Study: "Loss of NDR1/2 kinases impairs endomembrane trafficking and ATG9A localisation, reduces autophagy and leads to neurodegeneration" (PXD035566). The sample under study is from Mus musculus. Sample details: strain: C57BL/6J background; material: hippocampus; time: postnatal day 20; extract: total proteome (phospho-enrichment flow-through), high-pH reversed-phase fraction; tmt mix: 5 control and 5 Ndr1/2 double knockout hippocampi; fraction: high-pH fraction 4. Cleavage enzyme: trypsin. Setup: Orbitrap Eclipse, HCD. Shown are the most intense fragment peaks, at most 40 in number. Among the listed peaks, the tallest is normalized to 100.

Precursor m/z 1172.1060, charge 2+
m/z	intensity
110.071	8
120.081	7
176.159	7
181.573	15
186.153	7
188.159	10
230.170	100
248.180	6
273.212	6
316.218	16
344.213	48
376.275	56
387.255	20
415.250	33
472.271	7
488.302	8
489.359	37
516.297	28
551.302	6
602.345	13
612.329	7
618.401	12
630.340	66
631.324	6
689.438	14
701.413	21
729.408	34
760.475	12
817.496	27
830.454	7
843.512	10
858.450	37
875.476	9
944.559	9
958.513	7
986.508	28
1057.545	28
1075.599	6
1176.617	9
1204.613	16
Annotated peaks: 120.08 -> imm F; 230.17 -> tag ion; 316.22 -> a1; 344.21 -> b1; 376.28 -> y1; 387.26 -> a2; 415.25 -> b2; 488.30 -> a3; 489.36 -> y2; 516.30 -> b3; 602.35 -> a4; 612.33 -> b4-18; 618.40 -> y3; 630.34 -> b4; 689.44 -> y4; 701.41 -> a5; 729.41 -> b5; 760.48 -> y5; 830.45 -> a6; 843.51 -> y6-64; 858.45 -> b6; 944.56 -> y7-64; 958.51 -> a7; 986.51 -> b7; 1057.55 -> b8; 1075.60 -> y8-64; 1176.62 -> a9; 1204.61 -> b9
Sequence: [TMT6plex]-NATNVEQAFMTM[Oxidation]AAEIK[TMT6plex]
Confidence: toss-up
Other possibilities: [TMT6plex]-NATNVEQAFM[Oxidation]TMAAEIK[TMT6plex] [toss-up]
Localization is not certain.
Organism: Mus musculus
Neutral mass: 2342.197 Da